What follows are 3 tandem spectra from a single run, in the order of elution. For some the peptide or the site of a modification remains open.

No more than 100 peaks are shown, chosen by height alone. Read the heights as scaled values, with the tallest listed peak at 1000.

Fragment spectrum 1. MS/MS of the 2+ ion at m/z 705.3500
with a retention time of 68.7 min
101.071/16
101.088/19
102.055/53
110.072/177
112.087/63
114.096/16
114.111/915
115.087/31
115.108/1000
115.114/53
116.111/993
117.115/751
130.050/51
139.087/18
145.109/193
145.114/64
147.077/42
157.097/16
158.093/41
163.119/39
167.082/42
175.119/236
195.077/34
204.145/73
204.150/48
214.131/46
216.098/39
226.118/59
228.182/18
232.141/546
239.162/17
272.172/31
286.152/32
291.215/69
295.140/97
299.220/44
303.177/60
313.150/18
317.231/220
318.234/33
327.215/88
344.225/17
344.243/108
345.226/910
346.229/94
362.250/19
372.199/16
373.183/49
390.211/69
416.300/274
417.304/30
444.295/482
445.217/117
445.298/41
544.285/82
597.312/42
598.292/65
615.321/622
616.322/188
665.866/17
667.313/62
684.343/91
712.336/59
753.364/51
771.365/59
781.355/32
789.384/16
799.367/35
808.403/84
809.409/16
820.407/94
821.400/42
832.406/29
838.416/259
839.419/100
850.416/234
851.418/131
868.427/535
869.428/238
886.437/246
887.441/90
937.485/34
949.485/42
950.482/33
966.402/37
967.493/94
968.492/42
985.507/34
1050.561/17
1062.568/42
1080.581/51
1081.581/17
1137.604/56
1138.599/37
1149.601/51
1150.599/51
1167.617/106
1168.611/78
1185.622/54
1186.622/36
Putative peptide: [iTRAQ4plex]-SIVPSS[Phospho]PQSQR 98%
Molecular formula: C53[13C]3H97N17[15N]O22P; Calculated monoisotopic mass: 1408.6833 Da; Precursor mass error: +1.5 ppm; Bonds covered: 7 of 10; Protein match: Stromal interaction molecule 2 (Stim2, P83093); Species: Mus musculus
Ion assignments: imm. Q 101.071; imm. R-NH3 112.087; reporter ion 114.111; reporter ion 115.108; reporter ion 115.114; reporter ion 116.111; reporter ion 117.115; whole tag 145.109; y1-NH3 158.093; y1 175.119; a1 204.145; internal QS 216.098; internal PQ 226.118; b1 232.141; y2-NH3 286.152; internal PQS-H2O 295.140; y2 303.177; internal PQS 313.150; a2 317.231; a2+i 318.234; b2-H2O 327.215; b2 345.226; b2+i 346.229; y3-H2O 372.199; y3-NH3 373.183; y3 390.211; a3 416.300; a3+i 417.304; b3 444.295; b3+i 445.298; y5-H2O 597.312; y5-NH3 598.292; y5 615.321; y5+i 616.322; y6-H3PO4 684.343; y8-H3PO4 868.427; y8-H3PO4+i 869.428; y8 966.402; y9-H3PO4 967.493; y9-H3PO4+i 968.492; y10-H3PO4 1080.581; y10-H3PO4+i 1081.581; b10-H3PO4 1137.604; b10-H3PO4+i 1138.599

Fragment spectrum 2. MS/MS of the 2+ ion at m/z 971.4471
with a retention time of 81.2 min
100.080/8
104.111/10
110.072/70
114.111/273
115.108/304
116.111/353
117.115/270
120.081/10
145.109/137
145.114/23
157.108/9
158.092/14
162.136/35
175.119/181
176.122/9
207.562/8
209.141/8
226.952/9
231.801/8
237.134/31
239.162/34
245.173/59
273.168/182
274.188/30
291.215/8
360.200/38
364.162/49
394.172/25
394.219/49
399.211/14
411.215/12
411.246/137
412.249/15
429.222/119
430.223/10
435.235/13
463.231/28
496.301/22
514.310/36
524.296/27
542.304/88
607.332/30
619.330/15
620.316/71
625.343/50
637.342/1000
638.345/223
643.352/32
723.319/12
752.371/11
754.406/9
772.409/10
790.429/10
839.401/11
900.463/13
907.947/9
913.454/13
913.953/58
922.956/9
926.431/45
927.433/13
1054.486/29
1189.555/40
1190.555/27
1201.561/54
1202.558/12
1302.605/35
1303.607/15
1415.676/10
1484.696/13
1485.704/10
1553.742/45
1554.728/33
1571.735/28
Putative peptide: [iTRAQ4plex]-QSS[Phospho]LTFQSSDPEHVR 98%
Molecular formula: C76[13C]3H125N23[15N]O31P; Calculated monoisotopic mass: 1940.8751 Da; Precursor mass error: +2.3 ppm; Bonds covered: 12 of 14; Protein match: Cordon-bleu protein-like 1 (Cobll1, Q3UMF0); Species: Mus musculus
Ion assignments: imm. H 110.072; reporter ion 114.111; reporter ion 115.108; reporter ion 116.111; reporter ion 117.115; imm. F 120.081; whole tag 145.109; y1-H2O 157.108; y1-NH3 158.092; y1 175.119; y1+i 176.122; internal HV-CO 209.141; internal HV 237.134; a1 245.173; b1 273.168; y2 274.188; b2 360.200; internal PEH 364.162; y3-NH3 394.219; y3 411.246; y3+i 412.249; b3-H3PO4 429.222; b3-H3PO4+i 430.223; internal PEHV 463.231; b4-H3PO4 542.304; y5-H2O 619.330; y5-NH3 620.316; y5 637.342; y5+i 638.345; b5-H3PO4 643.352; b5-H2O 723.319; y6 752.371; b6-H3PO4 790.429; y7 839.401; y8 926.431; y8+i 927.433; y9 1054.486; y10 1201.561; y10+i 1202.558; y11 1302.605; y11+i 1303.607; y14-H3PO4 1571.735

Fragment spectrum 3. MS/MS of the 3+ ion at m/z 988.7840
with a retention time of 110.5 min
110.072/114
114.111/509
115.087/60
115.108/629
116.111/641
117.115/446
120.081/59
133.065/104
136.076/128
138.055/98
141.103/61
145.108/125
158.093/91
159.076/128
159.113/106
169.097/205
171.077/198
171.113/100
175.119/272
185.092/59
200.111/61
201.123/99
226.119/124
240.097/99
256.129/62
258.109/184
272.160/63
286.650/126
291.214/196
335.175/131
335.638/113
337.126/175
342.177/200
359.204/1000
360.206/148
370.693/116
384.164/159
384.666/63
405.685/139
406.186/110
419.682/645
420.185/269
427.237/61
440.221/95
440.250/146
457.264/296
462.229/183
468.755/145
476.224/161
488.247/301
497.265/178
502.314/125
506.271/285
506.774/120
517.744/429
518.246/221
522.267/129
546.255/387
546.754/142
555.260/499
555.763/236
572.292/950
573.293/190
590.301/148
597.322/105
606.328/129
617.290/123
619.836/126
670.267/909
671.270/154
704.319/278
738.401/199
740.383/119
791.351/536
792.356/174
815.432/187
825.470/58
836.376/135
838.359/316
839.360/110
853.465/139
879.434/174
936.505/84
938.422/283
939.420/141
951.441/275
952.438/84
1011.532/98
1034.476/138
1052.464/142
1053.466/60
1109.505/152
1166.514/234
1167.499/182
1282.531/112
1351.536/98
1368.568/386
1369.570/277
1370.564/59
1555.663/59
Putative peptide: [iTRAQ4plex]-RS[Phospho]SDPALTGLSTSVSDNNFSSEEPSR 50%; else [iTRAQ4plex]-RSS[Phospho]DPALTGLSTSVSDNNFSSEEPSR 50%
Protein match: Partitioning defective 3 homolog (Pard3, Q99NH2); Species: Mus musculus
Ion assignments (first sequence): reporter ion 114.111; reporter ion 115.108; reporter ion 116.111; reporter ion 117.115; imm. F 120.081; internal PA-CO 141.103; whole tag 145.108; y1-NH3 158.093; internal TG 159.076; internal PA 169.097; internal GL 171.113; y1 175.119; internal PS 185.092; internal LS 201.123; internal LTG 272.160; b4-H3PO4(2+) 286.650; b5-H3PO4(2+) 335.175; b4(2+) 335.638; y3-NH3 342.177; y3 359.204; y3+i 360.206; b6-H3PO4(2+) 370.693; b5(2+) 384.164; b5(2+)+i 384.666; b6(2+) 419.682; b6(2+)+i 420.185; b7-H3PO4(2+) 427.237; internal PALTG 440.250; b3-H3PO4 457.264; b7(2+) 476.224; y4 488.247; b9-H3PO4(2+) 506.271; b9-H3PO4(2+)+i 506.774; b8-H2O(2+) 517.744; b8-H2O(2+)+i 518.246; b9-H2O(2+) 546.255; b9-H2O(2+)+i 546.754; b9(2+) 555.260; b9(2+)+i 555.763; b4-H3PO4 572.292; b4-H3PO4+i 573.293; b11-H3PO4(2+) 606.328; y5 617.290; b4 670.267; b4+i 671.270; y6 704.319; b6-H3PO4 740.383; y7 791.351; y7+i 792.356; b6 838.359; b6+i 839.360; b7-H3PO4 853.465; y8 938.422; y8+i 939.420; b7 951.441; b7+i 952.438; b9-H3PO4 1011.532; b8-H2O 1034.476; y9 1052.464; y9+i 1053.466; b9 1109.505; y10 1166.514; y12-NH3 1351.536; y12 1368.568; y12+i 1369.570; y12+2i 1370.564

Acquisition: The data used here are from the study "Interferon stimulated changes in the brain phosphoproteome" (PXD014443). Sample species: Mus musculus. Sample details: material: primary astrocytes; extract: singly phosphorylated peptides; fraction: 2. For digestion, trypsin was used. The instrument in this experiment was Q Exactive.